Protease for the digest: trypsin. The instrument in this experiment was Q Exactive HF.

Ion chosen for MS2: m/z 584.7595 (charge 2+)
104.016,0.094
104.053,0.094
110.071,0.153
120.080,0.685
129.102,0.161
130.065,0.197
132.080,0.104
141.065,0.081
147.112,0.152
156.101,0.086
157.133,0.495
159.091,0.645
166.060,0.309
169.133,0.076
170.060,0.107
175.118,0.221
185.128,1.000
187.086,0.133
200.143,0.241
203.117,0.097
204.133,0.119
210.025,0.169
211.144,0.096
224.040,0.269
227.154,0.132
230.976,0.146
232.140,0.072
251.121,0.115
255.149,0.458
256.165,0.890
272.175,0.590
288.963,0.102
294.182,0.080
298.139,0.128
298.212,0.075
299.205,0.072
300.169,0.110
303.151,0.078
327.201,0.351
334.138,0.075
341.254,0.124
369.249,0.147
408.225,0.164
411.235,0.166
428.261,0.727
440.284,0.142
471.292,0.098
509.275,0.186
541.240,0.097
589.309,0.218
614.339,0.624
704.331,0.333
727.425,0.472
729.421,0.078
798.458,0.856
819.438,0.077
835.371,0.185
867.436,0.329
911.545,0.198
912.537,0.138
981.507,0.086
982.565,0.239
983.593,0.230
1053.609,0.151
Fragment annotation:
m/z 175.118: y1 +R
m/z 589.309: y4 +WVE
m/z 704.331: y5 +D
m/z 835.371: y6 +M
m/z 334.138: b3 +ADF
m/z 104.053: imm. M
m/z 120.080: imm. F
m/z 159.091: imm. W
Candidates:
#1 ADFMDWVER (confidence 0.98)
Formula: C52H73N13O16S; Intensity explained: 16%; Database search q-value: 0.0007; Neutral mass: 1167.504 Da; Residues the ladder does not order: A1-F3, W6-E8
Probable co-eluting peptide: IAAIALWPVGR (2+, m/z 583.86): b2 185.128, y2 232.140, b3 256.165, b4 369.249, y4 428.261, b5 440.284, y5 614.339, y6 727.425, y7 798.458, y8 911.545, y10 1053.609